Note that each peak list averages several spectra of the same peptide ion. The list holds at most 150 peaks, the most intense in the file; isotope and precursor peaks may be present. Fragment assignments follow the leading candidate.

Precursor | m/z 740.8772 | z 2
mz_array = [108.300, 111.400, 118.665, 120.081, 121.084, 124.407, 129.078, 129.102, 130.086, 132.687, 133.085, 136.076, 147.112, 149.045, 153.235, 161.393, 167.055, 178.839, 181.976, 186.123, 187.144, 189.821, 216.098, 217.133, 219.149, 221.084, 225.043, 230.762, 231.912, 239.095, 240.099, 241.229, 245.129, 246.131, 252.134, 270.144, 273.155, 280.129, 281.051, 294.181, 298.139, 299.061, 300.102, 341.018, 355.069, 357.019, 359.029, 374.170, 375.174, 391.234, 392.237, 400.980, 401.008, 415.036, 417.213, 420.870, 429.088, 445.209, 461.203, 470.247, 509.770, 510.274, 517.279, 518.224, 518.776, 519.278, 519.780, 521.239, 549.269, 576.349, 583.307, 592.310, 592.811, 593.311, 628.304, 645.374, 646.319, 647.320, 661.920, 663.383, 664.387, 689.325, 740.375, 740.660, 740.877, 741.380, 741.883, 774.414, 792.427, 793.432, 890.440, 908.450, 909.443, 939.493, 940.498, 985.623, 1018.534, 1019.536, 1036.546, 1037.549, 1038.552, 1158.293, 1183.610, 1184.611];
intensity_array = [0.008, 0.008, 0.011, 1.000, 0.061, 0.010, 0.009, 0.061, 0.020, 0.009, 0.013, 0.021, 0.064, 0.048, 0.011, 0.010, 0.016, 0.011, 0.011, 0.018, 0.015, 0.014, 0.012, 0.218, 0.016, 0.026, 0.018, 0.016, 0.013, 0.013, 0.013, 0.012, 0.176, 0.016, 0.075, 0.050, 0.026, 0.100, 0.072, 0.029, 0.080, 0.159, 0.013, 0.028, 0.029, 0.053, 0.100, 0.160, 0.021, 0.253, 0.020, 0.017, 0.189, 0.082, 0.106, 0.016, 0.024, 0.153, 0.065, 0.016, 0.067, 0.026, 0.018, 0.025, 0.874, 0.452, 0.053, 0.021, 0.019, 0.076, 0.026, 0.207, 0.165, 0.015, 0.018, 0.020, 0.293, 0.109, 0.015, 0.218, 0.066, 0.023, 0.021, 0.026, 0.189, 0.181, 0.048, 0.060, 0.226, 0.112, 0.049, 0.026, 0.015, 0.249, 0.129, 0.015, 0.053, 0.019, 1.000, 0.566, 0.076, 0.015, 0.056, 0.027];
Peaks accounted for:
147.112: y1 +K
294.181: y2 +F
391.234: y3 +P
576.349: y5 +GK
663.383: y6 +S
792.427: y7 +E
939.493: y8 +F
470.247: y8++
1036.546: y9 +P
518.776: y9++
1183.610: y10 +F
592.310: y10++
298.139: b3 +Q(-17.03)SV
445.209: b4 +F
689.325: b6 +PF
129.102: y1-H2O
130.086: y1-NH3
645.374: y6-H2O
774.414: y7-H2O
1018.534: y9-H2O
509.770: y9-H2O++
583.307: y10-H2O++
280.129: b3-H2O
270.144: a3
417.213: a4
740.877: precursor++
186.123: int(GK)
217.133: int(FP-CO)
245.129: int(FP)
273.155: int(SGK)
374.170: int(PFE)
461.203: int(PFES)
518.224: int(PFESG)
521.239: int(FPFE)
646.319: int(PFESGK)
120.081: immonium F
121.084: immonium F iso1
246.131: int(FP) iso1
375.174: int(PFE) iso1
392.237: y3 iso1
510.274: y9-H2O++ iso1
519.278: y9++ iso1
519.780: y9++ iso2
592.811: y10++ iso1
593.311: y10++ iso2
647.320: int(PFESGK) iso1
664.387: y6 iso1
741.380: precursor++ iso1
741.883: precursor++ iso2
793.432: y7 iso1
940.498: y8 iso1
1019.536: y9-H2O iso1
1037.549: y9 iso1
1038.552: y9 iso2
1184.611: y10 iso1
Best candidate: Q(-17.03)SVFPFESGKPFK, probability 99%
Formula: C72H101N15O19
Theoretical neutral mass: 1479.7398 Da
Intensity explained: 85%
Protein's organism: Homo sapiens

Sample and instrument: The biological source of the sample is Homo sapiens. Note that fragmentation was by HCD.